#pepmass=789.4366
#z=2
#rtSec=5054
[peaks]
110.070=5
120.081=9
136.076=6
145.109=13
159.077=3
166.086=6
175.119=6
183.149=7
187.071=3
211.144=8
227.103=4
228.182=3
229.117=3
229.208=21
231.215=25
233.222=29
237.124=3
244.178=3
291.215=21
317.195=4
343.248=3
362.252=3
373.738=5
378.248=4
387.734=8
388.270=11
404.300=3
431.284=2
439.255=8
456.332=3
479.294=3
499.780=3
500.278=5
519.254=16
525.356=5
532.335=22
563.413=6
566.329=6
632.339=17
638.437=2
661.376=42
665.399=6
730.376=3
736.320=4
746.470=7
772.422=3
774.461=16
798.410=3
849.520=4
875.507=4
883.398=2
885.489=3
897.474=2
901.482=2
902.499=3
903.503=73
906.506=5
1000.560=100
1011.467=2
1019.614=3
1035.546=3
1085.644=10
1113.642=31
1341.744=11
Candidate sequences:
1) [iTRAQ4plex]-K[iTRAQ4plex]DEIEPLIDAF [0.99]
PTMs: an iTRAQ 4-plex tag on the N-terminus and an iTRAQ 4-plex tag on K1; Formula: C67[13C]6H116N14[15N]2O22; Explained intensity: 59%; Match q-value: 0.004; Precursor neutral mass: 1576.859 Da; Termini: one end was not made by the enzyme; Order taken from the database: K1-D2, I8-D9
Fragment assignments: immonium F = 120.08, whole tag = 145.11, int DA-CO = 159.08, y(1) = 166.09, int PL-CO = 183.15, int DA = 187.07, int PL = 211.14, int EP = 227.10, int ID = 229.12, y(2) = 237.12, int PLID = 439.26, b(2) = 532.34, b(3) = 661.38, a(4) = 746.47, b(4) = 774.46, a(5) = 875.51, b(5)-H2O = 885.49, b(5) = 903.50, b(6) = 1000.56, a(7) = 1085.64, b(7) = 1113.64, b(9) = 1341.74

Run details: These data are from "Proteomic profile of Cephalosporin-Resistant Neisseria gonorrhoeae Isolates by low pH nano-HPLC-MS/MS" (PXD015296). Sample origin: Neisseria gonorrhoeae. Conditions of this sample: material: cells; medium: GC agar; time: 20 h growth; extract: whole-cell lysate, tryptic peptides; itraq channels: reference strain ATCC 49226 (114) and three cephalosporin-resistant clinical isolates (115, 116, 117). Digestion: trypsin. Analysis was carried out on Q Exactive.